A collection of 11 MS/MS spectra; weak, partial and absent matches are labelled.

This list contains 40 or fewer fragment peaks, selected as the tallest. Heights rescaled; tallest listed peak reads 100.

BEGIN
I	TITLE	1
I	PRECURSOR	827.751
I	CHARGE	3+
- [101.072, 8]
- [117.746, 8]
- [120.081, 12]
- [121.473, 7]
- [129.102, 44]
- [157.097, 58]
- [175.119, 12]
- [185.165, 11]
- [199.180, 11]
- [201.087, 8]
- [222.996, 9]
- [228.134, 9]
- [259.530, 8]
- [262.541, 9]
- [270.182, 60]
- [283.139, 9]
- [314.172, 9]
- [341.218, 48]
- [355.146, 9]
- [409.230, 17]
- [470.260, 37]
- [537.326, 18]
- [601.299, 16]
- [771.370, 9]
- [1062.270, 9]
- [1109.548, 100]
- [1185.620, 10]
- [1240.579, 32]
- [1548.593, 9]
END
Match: (carb)-LLAEMLVQATQMPC(cam)SLDKPHR [90%]
PTMs: carbamylation on the N-terminus and carbamidomethylation on C14 | Theoretical neutral mass: 2480.2338 Da | Source protein: DNA-directed RNA polymerase, mitochondrial (POLRMT, O00411) | Species: Homo sapiens
Ion assignments:
| m/z | ion |
|---|---|
| 175.119 | y(1) |
| 409.230 | y(3) |
| 537.326 | y(4) |
| 1109.548 | y(9) |
| 1240.579 | y(10) |
| 157.097 | b(1) |
| 270.182 | b(2) |
| 341.218 | b(3) |
| 470.260 | b(4) |
| 601.299 | b(5) |
| 129.102 | a(1) |
| 201.087 | internal AE |
| 228.134 | internal VQ |
| 314.172 | internal LAE |
| 101.072 | immonium Q |

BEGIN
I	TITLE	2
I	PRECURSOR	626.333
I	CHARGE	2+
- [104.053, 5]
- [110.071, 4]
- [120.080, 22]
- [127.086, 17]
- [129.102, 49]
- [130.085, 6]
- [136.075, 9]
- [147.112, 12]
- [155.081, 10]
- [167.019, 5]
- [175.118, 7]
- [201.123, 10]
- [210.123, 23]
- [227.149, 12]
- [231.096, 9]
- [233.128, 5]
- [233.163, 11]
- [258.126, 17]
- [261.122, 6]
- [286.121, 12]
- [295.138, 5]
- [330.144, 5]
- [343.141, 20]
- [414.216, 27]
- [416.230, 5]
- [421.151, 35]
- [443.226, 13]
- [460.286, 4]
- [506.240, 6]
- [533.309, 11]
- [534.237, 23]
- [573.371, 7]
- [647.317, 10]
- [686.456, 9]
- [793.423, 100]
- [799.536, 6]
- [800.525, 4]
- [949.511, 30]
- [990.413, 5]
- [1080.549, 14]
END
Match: (carb)-KMGVPYC(cam)IIK [55%]; alternatively K(carb)MGVPYC(cam)IIK [35%]
Source protein: Large ribosomal subunit protein eL8 (RPL7A, P62424) | Species: Homo sapiens
Ion assignments (best match):
| m/z | ion |
|---|---|
| 147.112 | y(1) |
| 533.309 | y(4) |
| 793.423 | y(6) |
| 949.511 | y(8) |
| 1080.549 | y(9) |
| 129.102 | y(1)-18 |
| 130.085 | y(1)-17 |
| 286.121 | b(2)-17 |
| 343.141 | b(3)-17 |
| 421.151 | internal PYC(cam) |
| 534.237 | internal PYC(cam)I |
| 647.317 | internal PYC(cam)II |
| 104.053 | immonium M |
| 136.075 | immonium Y |

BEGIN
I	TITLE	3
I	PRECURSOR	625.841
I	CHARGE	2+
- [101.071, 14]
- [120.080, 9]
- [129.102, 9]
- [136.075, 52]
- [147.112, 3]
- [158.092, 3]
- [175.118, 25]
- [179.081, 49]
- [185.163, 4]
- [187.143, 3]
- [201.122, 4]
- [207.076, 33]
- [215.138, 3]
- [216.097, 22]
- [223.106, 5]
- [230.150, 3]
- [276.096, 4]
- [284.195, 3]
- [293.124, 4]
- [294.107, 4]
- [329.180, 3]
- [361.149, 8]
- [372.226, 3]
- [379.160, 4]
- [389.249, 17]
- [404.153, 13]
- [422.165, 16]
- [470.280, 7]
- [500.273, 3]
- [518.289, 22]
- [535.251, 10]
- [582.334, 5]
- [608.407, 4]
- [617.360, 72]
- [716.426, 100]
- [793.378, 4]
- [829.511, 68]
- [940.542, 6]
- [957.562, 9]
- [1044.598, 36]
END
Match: (carb)-YSQLVVETIR [90%]
PTMs: carbamylation on the N-terminus | Theoretical neutral mass: 1249.6667 Da | Source protein: Histone H1.10 (H1-10, Q92522) | Species: Homo sapiens
Ion assignments:
| m/z | ion |
|---|---|
| 175.118 | y(1) |
| 389.249 | y(3) |
| 518.289 | y(4) |
| 617.360 | y(5) |
| 716.426 | y(6) |
| 829.511 | y(7) |
| 957.562 | y(8) |
| 1044.598 | y(9) |
| 207.076 | b(1) |
| 294.107 | b(2) |
| 422.165 | b(3) |
| 535.251 | b(4) |
| 158.092 | y(1)-17 |
| 372.226 | y(3)-17 |
| 940.542 | y(8)-17 |
| 470.280 | y(8)-18^2+ |
| 276.096 | b(2)-18 |
| 404.153 | b(3)-18 |
| 179.081 | a(1) |
| 187.143 | internal TI-28 |
| 215.138 | internal TI |
| 216.097 | internal SQ |
| 329.180 | internal SQL |
| 101.071 | immonium Q |
| 136.075 | immonium Y |

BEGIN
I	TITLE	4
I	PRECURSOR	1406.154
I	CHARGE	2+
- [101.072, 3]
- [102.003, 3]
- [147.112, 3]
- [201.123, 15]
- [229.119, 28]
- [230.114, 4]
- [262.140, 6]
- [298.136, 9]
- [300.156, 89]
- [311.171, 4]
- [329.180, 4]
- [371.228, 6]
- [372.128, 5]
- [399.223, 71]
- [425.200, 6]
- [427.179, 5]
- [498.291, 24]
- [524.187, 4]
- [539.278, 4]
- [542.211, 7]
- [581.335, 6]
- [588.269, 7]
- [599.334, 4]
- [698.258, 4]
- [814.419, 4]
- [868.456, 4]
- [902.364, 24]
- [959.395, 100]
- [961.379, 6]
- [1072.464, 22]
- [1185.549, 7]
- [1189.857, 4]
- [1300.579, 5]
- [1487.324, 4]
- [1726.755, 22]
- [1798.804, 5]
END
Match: DLAVVTQSAEAPAEEDLLGPNCYYDK [99%]
PTMs: none | Theoretical neutral mass: 2810.2957 Da | Source protein: Protein LSM14 homolog B (LSM14B, Q9BX40) | Species: Homo sapiens
Ion assignments:
| m/z | ion |
|---|---|
| 147.112 | y(1) |
| 262.140 | y(2) |
| 425.200 | y(3) |
| 588.269 | y(4) |
| 902.364 | y(7) |
| 959.395 | y(8) |
| 1072.464 | y(9) |
| 1185.549 | y(10) |
| 1300.579 | y(11) |
| 1726.755 | y(15) |
| 229.119 | b(2) |
| 300.156 | b(3) |
| 399.223 | b(4) |
| 498.291 | b(5) |
| 599.334 | b(6) |
| 814.419 | b(8) |
| 581.335 | b(6)-18 |
| 868.456 | b(9)-17 |
| 201.123 | a(2) |
| 371.228 | a(4) |
| 230.114 | internal TQ |
| 311.171 | internal VTQ-18 |
| 329.180 | internal VTQ |
| 427.179 | internal PAEE |
| 542.211 | internal PAEED |
| 101.072 | immonium Q |

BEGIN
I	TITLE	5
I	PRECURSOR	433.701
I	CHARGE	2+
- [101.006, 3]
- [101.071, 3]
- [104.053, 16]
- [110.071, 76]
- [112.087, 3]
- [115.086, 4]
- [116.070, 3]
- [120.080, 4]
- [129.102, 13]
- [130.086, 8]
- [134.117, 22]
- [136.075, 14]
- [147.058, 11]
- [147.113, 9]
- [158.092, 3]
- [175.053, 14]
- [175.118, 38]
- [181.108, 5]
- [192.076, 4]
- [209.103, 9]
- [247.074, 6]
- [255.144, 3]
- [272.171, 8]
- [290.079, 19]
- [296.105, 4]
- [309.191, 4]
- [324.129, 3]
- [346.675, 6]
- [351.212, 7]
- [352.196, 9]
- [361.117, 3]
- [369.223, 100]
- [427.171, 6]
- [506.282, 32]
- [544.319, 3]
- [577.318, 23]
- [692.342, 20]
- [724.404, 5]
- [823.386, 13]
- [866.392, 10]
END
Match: (carb)-MDAHPPR [90%]
PTMs: carbamylation on the N-terminus | Theoretical neutral mass: 865.3865 Da
Ion assignments:
| m/z | ion |
|---|---|
| 175.118 | y(1) |
| 272.171 | y(2) |
| 369.223 | y(3) |
| 506.282 | y(4) |
| 577.318 | y(5) |
| 692.342 | y(6) |
| 346.675 | y(6)^2+ |
| 175.053 | b(1) |
| 290.079 | b(2) |
| 361.117 | b(3) |
| 158.092 | y(1)-17 |
| 255.144 | y(2)-17 |
| 351.212 | y(3)-18 |
| 352.196 | y(3)-17 |
| 147.058 | a(1) |
| 866.392 | p |
| 181.108 | internal AH-28 |
| 209.103 | internal AH |
| 324.129 | internal DAH |
| 104.053 | immonium M |
| 110.071 | immonium H |
| 112.087 | immonium R-17 |

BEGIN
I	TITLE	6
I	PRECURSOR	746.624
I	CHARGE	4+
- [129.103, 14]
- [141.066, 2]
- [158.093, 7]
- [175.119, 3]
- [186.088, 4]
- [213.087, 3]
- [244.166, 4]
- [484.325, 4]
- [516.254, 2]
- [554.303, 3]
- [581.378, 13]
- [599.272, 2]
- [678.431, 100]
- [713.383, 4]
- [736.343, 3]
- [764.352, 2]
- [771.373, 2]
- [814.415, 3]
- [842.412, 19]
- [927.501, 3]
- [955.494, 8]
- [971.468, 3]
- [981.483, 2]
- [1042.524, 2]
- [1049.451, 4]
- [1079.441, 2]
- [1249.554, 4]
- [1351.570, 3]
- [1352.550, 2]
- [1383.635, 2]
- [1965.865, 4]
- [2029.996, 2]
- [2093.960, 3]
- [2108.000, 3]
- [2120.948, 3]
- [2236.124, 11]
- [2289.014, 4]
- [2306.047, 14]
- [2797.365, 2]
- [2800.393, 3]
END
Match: NASSRPASAISGQNNNHSGN(deam)KPDPPPVLR [25%]; alternatively NASSRPASAISGQNNN(deam)HSGNKPDPPPVLR [20%]; alternatively NASSRPASAISGQNN(deam)NHSGNKPDPPPVLR [20%]; alternatively NASSRPASAISGQN(deam)NNHSGNKPDPPPVLR [15%]; alternatively anything else [20%]
Source protein: Ensconsin (MAP7, Q14244) | Species: Homo sapiens
Ion assignments (best match):
| m/z | ion |
|---|---|
| 175.119 | y(1) |
| 484.325 | y(4) |
| 581.378 | y(5) |
| 678.431 | y(6) |
| 971.468 | y(18)^2+ |
| 186.088 | b(2) |
| 516.254 | b(5) |
| 771.373 | b(8) |
| 842.412 | b(9) |
| 955.494 | b(10) |
| 1042.524 | b(11) |
| 1965.865 | b(20) |
| 2093.960 | b(21) |
| 2306.047 | b(23) |
| 2289.014 | b(23)-17 |
| 158.093 | a(2) |
| 814.415 | a(9) |
| 927.501 | a(10) |
| 213.087 | internal PD |

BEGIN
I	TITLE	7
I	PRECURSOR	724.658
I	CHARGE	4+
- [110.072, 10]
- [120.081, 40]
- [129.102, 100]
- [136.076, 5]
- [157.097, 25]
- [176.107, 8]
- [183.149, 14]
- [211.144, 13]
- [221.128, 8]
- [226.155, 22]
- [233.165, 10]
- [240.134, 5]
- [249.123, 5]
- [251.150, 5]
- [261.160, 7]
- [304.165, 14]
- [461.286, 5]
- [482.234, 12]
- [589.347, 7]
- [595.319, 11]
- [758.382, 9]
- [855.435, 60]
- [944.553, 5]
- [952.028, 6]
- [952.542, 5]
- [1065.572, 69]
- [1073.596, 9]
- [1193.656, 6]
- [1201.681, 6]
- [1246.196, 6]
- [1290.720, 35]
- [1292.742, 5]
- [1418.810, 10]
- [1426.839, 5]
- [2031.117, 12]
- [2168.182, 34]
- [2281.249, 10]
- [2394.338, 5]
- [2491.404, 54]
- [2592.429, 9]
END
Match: (carb)-IFTPLLHQIELEKPKPIPYIYGSR [85%]; alternatively anything else [15%]
PTMs: carbamylation on the N-terminus | Theoretical neutral mass: 2894.6058 Da | Source protein: Glucose-6-phosphate 1-dehydrogenase (G6PD, P11413) | Species: Homo sapiens
Ion assignments:
| m/z | ion |
|---|---|
| 482.234 | y(4) |
| 595.319 | y(5) |
| 758.382 | y(6) |
| 855.435 | y(7) |
| 1065.572 | y(9) |
| 1193.656 | y(10) |
| 1290.720 | y(11) |
| 1418.810 | y(12) |
| 952.028 | y(16)^2+ |
| 2031.117 | y(17) |
| 2168.182 | y(18) |
| 2281.249 | y(19) |
| 2394.338 | y(20) |
| 2491.404 | y(21) |
| 1246.196 | y(21)^2+ |
| 2592.429 | y(22) |
| 157.097 | b(1) |
| 304.165 | b(2) |
| 129.102 | a(1) |
| 183.149 | internal PL-28 |
| 211.144 | internal PL |
| 221.128 | internal FT-28 |
| 226.155 | internal KP |
| 249.123 | internal FT |
| 251.150 | internal LH |
| 461.286 | internal PLLH |
| 589.347 | internal PLLHQ |
| 110.072 | immonium H |
| 120.081 | immonium F |
| 136.076 | immonium Y |

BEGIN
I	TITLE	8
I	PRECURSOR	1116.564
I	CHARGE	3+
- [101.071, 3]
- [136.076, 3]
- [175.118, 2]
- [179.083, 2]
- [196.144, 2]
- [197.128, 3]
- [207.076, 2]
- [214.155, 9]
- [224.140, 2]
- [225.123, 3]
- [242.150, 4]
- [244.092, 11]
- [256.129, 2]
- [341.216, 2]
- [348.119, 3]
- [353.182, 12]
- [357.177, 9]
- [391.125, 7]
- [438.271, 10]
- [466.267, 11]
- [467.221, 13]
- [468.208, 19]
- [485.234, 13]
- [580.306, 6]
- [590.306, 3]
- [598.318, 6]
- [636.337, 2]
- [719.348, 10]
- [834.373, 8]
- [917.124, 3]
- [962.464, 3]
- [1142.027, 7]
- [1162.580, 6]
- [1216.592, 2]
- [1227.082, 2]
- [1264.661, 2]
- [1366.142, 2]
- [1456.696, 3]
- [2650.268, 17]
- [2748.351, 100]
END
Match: QIQDLPPTGLPEMNLLEMYSLKDEMGNLR selected as M+2 [90%]
PTMs: none | Theoretical neutral mass: 3344.6455 Da | Source protein: Choline/ethanolamine kinase (CHKB, Q9Y259) | Species: Homo sapiens
Ion assignments:
| m/z | ion |
|---|---|
| 175.118 | y(1) |
| 590.306 | y(5) |
| 719.348 | y(6) |
| 834.373 | y(7) |
| 962.464 | y(8) |
| 1162.580 | y(10) |
| 1456.696 | y(12) |
| 1142.027 | y(19)^2+ |
| 1227.082 | y(21)^2+ |
| 2748.351 | y(24) |
| 242.150 | b(2) |
| 485.234 | b(4) |
| 598.318 | b(5) |
| 1366.142 | y(24)-17^2+ |
| 224.140 | b(2)-18 |
| 225.123 | b(2)-17 |
| 353.182 | b(3)-17 |
| 467.221 | b(4)-18 |
| 468.208 | b(4)-17 |
| 580.306 | b(5)-18 |
| 101.071 | a(1) |
| 214.155 | a(2) |
| 244.092 | internal QD |
| 256.129 | internal PTG |
| 341.216 | internal NLL |
| 357.177 | internal IQD |
| 466.267 | internal PPTGL |
| 136.076 | immonium Y |

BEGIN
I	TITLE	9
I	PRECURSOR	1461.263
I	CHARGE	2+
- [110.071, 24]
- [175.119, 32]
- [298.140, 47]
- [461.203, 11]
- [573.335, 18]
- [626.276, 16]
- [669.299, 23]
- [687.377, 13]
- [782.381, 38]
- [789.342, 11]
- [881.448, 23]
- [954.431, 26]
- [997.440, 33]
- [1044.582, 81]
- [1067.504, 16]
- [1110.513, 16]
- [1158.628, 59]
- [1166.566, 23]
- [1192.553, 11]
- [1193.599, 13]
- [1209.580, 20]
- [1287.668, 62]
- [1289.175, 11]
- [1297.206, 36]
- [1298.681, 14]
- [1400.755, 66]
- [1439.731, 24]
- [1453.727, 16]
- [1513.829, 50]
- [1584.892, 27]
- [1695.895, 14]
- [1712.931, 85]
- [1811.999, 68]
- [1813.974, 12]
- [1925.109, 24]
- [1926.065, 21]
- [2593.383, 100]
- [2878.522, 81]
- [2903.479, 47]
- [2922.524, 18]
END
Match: (carb)-LGDPAEYAHLVQAIIENPFLNGEVIR [85%]; alternatively anything else [15%]
PTMs: carbamylation on the N-terminus | Theoretical neutral mass: 2920.5083 Da | Source protein: 3-hydroxyacyl-CoA dehydrogenase type-2 (HSD17B10, Q99714) | Species: Homo sapiens
Ion assignments:
| m/z | ion |
|---|---|
| 175.119 | y(1) |
| 573.335 | y(5) |
| 687.377 | y(6) |
| 1044.582 | y(9) |
| 1158.628 | y(10) |
| 1287.668 | y(11) |
| 1400.755 | y(12) |
| 1513.829 | y(13) |
| 1584.892 | y(14) |
| 1712.931 | y(15) |
| 1811.999 | y(16) |
| 2593.383 | y(23) |
| 1297.206 | y(23)^2+ |
| 626.276 | b(6) |
| 789.342 | b(7) |
| 997.440 | b(9) |
| 1110.513 | b(10) |
| 1209.580 | b(11) |
| 1695.895 | y(15)-17 |
| 298.140 | internal PAE |
| 461.203 | internal PAEY |
| 669.299 | internal PAEYAH |
| 110.071 | immonium H |

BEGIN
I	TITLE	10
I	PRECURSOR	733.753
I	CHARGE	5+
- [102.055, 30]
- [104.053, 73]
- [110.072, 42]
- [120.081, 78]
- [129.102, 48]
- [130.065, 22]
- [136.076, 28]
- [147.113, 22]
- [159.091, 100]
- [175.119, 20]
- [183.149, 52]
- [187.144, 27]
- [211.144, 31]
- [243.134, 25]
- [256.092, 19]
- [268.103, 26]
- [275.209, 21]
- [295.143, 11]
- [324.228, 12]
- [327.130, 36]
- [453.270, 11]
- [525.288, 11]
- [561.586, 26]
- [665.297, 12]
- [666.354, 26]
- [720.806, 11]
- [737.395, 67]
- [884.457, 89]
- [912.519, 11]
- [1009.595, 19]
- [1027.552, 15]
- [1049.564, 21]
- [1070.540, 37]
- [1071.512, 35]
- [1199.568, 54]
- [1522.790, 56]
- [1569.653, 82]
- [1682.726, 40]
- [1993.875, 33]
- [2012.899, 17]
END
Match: (carb)-SHFTDKETGQEHELIESMPLLEWFANNYKK [30%]; alternatively anything else [70%]
Ion assignments:
| m/z | ion |
|---|---|
| 147.113 | y(1) |
| 275.209 | y(2) |
| 666.354 | y(5) |
| 737.395 | y(6) |
| 884.457 | y(7) |
| 1070.540 | y(8) |
| 1199.568 | y(9) |
| 1522.790 | y(12) |
| 268.103 | b(2) |
| 720.806 | b(12)^2+ |
| 1569.653 | b(13) |
| 1682.726 | b(14) |
| 561.586 | b(14)^3+ |
| 129.102 | y(1)-18 |
| 1993.875 | b(17)-18 |
| 183.149 | internal PL-28 |
| 211.144 | internal PL |
| 243.134 | internal EL |
| 324.228 | internal PLL |
| 453.270 | internal PLLE |
| 102.055 | immonium E |
| 104.053 | immonium M |
| 110.072 | immonium H |
| 120.081 | immonium F |
| 136.076 | immonium Y |
| 159.091 | immonium W |

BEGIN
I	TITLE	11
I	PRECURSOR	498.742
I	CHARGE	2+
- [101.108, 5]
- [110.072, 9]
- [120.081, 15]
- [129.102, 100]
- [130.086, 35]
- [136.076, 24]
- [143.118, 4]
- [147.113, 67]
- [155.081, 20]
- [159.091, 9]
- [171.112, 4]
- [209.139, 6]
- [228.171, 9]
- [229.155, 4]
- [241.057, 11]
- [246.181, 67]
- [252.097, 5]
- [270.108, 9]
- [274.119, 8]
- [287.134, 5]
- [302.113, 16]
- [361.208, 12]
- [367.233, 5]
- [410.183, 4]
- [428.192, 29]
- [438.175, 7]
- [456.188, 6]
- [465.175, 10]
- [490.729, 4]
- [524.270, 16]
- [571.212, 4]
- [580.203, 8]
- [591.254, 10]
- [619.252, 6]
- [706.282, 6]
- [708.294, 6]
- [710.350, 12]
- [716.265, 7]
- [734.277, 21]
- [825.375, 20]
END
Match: (carb)-KDWYDVK [90%]
PTMs: carbamylation on the N-terminus | Theoretical neutral mass: 995.4712 Da | Source protein: Small ribosomal subunit protein eS1 (RPS3A, P61247) | Species: Homo sapiens
Ion assignments:
| m/z | ion |
|---|---|
| 147.113 | y(1) |
| 246.181 | y(2) |
| 361.208 | y(3) |
| 524.270 | y(4) |
| 710.350 | y(5) |
| 825.375 | y(6) |
| 287.134 | b(2) |
| 129.102 | y(1)-18 |
| 130.086 | y(1)-17 |
| 228.171 | y(2)-18 |
| 229.155 | y(2)-17 |
| 270.108 | b(2)-17 |
| 456.188 | b(3)-17 |
| 619.252 | b(4)-17 |
| 734.277 | b(5)-17 |
| 274.119 | internal DW-28 |
| 302.113 | internal DW |
| 465.175 | internal DWY |
| 580.203 | internal DWYD |
| 101.108 | immonium K |
| 136.076 | immonium Y |
| 159.091 | immonium W |

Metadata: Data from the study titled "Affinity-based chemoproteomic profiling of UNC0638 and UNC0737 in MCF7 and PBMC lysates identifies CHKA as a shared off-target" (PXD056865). The analysed material came from Homo sapiens. Cleavage enzyme: trypsin. Instrument used: Q Exactive. Fragment peaks have been charge-reduced to 1+ wherever their charge could be determined.